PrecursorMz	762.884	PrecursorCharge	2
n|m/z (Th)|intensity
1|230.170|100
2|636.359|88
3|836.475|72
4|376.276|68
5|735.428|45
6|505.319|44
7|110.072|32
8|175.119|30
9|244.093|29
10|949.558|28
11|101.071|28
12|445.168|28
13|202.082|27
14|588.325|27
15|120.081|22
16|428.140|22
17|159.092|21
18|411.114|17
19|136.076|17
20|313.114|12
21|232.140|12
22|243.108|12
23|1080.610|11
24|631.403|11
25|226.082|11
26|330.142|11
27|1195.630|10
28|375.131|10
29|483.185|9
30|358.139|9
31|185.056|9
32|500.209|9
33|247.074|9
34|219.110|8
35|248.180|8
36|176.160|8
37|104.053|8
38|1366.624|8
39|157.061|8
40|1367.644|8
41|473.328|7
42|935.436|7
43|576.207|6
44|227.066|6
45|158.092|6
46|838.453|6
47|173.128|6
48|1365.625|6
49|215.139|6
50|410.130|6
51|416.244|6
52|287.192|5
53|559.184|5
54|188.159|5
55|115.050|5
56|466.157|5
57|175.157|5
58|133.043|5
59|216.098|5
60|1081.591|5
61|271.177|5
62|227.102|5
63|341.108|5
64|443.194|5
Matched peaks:
| m/z | ion |
|---|---|
| 376.28 | y_1 +K[TMT6plex] |
| 505.32 | y_2 +E |
| 636.36 | y_3 +M |
| 735.43 | y_4 +V |
| 836.48 | y_5 +T |
| 949.56 | y_6 +L |
| 1080.61 | y_7 +M |
| 1195.63 | y_8 +D |
| 202.08 | b_2 +SN |
| 330.14 | b_3 +Q |
| 445.17 | b_4 +D |
| 576.21 | b_5 +M |
| 185.06 | b_2-NH3 |
| 313.11 | b_3-NH3 |
| 428.14 | b_4-NH3 |
| 559.18 | b_5-NH3 |
| 215.14 | internal LT |
| 216.10 | internal QD-CO |
| 243.11 | internal NQ |
| 244.09 | internal QD |
| 247.07 | internal DM |
| 375.13 | internal QDM |
| 101.07 | immonium Q |
| 104.05 | immonium M |
| 230.17 | tag ion |
Possible peptides:
* SNQDMLTVMEK[TMT6plex] (prob. 0.99)
PTMs: a TMT 6/10/11-plex tag on K11 | Share of listed intensity explained: 64% | Bond coverage: 9 of 10 | Order not shown by the fragments: S1-N2

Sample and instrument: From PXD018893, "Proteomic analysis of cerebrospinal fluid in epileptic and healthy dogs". The biological source of the sample is Canis lupus familiaris. Protease used: trypsin. The mass spectrometer used for acquisition was Q Exactive Plus.